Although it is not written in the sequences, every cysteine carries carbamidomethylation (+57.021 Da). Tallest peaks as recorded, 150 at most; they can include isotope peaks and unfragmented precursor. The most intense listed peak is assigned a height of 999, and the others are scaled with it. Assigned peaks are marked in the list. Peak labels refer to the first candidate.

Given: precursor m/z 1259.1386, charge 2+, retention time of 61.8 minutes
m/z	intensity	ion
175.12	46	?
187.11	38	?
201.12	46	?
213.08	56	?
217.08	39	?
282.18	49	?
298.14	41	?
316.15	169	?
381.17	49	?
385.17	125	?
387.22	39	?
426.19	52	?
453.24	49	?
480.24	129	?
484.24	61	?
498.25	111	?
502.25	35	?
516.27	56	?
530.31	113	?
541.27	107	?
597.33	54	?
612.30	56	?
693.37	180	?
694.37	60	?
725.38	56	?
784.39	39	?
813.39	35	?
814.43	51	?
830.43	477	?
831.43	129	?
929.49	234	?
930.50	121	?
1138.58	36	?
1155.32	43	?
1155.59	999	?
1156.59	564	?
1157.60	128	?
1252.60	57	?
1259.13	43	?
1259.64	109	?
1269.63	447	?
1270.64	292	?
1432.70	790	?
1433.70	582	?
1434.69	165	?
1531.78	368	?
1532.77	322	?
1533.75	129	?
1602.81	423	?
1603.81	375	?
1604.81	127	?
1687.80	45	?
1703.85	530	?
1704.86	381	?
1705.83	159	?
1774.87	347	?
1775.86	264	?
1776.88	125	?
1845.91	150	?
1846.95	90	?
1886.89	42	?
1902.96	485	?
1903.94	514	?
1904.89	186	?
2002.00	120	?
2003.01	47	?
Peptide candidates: none found
Measured neutral mass: 2516.263 Da

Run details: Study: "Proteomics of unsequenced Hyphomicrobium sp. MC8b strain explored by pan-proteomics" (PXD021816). This one is from Hyphomicrobium sp. MC8b. Experimental condition: strain: MC8b; material: cells; medium: mineral minimal medium; time: exponential phase; genome: PRJEB40967. The proteins had been digested by trypsin. Instrument used: Q Exactive HF.